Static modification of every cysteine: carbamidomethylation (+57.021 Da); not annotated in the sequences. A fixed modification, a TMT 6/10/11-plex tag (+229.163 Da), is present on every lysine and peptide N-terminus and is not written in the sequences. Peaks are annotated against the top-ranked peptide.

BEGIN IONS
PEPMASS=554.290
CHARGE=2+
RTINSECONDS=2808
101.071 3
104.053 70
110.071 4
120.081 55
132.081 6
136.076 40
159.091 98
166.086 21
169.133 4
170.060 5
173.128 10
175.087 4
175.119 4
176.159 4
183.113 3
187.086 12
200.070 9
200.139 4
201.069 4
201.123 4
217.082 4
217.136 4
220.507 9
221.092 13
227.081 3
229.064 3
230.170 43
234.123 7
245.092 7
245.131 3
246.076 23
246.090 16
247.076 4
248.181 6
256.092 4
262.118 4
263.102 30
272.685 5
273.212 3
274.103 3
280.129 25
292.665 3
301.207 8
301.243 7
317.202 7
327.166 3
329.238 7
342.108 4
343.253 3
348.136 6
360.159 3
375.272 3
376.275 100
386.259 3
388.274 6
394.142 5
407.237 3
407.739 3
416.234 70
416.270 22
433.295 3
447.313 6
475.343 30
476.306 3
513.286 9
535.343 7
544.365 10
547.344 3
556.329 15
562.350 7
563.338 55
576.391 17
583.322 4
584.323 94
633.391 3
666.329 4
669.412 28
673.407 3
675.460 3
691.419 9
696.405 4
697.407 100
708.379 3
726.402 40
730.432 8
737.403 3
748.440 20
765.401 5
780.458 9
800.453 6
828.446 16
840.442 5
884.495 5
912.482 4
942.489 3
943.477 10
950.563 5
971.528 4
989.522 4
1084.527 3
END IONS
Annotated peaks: 166.086: y1, 280.129: y2, 301.207: b1, 416.234: b2, 513.286: b3, 584.323: b4, 697.407: b5, 828.446: b6, 942.489: b7, 262.118: y2-H2O, 263.102: y2-NH3, 394.142: y3-NH3, 273.212: a1, 556.329: a4, 669.412: a5, 800.453: a6, 104.053: M immonium, 120.081: F immonium, 230.170: whole tag
Possible peptides:
1. ADPALMNF (99%)
Share of listed intensity explained: 43%
Bonds covered: 7 of 7
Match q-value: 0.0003
Protein match: DUF1847 domain-containing protein (DQK91_04405, A0A6P1ZKR5)
Location: 49-56
Organism: Oceanidesulfovibrio marinus
Observed mass: 1106.565 Da
Peptide ends: one end was not made by the enzyme
Residues whose order the peaks leave open: none

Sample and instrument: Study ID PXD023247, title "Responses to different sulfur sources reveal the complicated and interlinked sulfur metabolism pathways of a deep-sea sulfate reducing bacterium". Sampled organism(s): Oceanidesulfovibrio marinus. Sample conditions: run type: fraction series; strain: CS1; material: cells. Protein cleavage by trypsin. Spectra were acquired by HCD fragmentation; the instrument was Q Exactive Plus.